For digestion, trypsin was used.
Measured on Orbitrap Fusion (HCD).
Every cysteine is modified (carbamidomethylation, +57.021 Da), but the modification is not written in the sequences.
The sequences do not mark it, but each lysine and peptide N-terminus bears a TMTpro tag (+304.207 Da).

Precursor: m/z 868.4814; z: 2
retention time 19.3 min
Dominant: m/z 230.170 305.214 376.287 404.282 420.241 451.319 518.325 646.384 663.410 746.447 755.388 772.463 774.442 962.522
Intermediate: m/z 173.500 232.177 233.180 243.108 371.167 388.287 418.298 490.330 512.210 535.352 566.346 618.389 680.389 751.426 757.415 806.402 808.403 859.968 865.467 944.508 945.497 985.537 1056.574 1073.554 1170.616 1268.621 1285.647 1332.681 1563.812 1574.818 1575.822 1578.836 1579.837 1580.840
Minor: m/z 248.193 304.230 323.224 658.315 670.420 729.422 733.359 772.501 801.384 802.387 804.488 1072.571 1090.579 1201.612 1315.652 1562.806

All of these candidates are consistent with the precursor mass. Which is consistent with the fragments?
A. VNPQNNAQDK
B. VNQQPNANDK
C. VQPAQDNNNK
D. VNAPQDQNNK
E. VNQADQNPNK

Best fit: B
Matches among the b and y ions: 7 for A, 16 for B, 4 for C, 5 for D and 7 for E.

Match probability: 99%
Assigned peaks: 451.319 y1 | 566.346 y2 | 680.389 y3 | 751.426 y4 | 865.467 y5 | 962.522 y6 | 1090.579 y7 | 1332.681 y9 | 404.282 b1 | 518.325 b2 | 646.384 b3 | 774.442 b4 | 985.537 b6 | 1056.574 b7 | 1170.616 b8 | 1285.647 b9 | 944.508 y6-H2O | 945.497 y6-NH3 | 1072.571 y7-H2O | 1073.554 y7-NH3 | 1201.612 y8-NH3 | 1315.652 y9-NH3 | 757.415 b4-NH3 | 1268.621 b9-NH3 | 376.287 a1 | 490.330 a2 | 618.389 a3 | 746.447 a4 | 859.968 precursor-NH3²⁺ | 243.108 internal-NQ | 371.167 internal-NQQ | 512.210 internal-PNAND | 305.214 intact tag